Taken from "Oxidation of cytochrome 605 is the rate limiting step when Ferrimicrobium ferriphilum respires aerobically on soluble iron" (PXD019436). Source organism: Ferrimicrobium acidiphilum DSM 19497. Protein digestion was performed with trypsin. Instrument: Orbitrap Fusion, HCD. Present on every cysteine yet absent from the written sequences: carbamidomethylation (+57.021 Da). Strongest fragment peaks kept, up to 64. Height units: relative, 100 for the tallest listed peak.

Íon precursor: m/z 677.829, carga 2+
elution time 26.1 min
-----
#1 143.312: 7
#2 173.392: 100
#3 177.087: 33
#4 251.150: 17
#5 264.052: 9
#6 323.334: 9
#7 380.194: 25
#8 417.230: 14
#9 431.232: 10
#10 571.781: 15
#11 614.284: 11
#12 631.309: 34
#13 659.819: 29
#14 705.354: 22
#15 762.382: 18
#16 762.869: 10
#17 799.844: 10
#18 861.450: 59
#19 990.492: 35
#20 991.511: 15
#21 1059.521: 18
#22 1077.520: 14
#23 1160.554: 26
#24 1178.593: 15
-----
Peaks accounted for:
177.087 → y2
251.150 → b2
380.194 → b3
431.232 → b8^2
631.309 → b12-H2O^2
705.354 → b6
762.382 → b7
861.450 → b8
990.492 → b9
1059.521 → b10-H2O
1077.520 → b10
1160.554 → b11-H2O
Peptide: LHEPVEGVESTTG - near certain
Theoretical neutral mass: 1353.6412 Da | Intensity explained: 56% | Bond coverage: 8 of 12 | Organism: Ferrimicrobium acidiphilum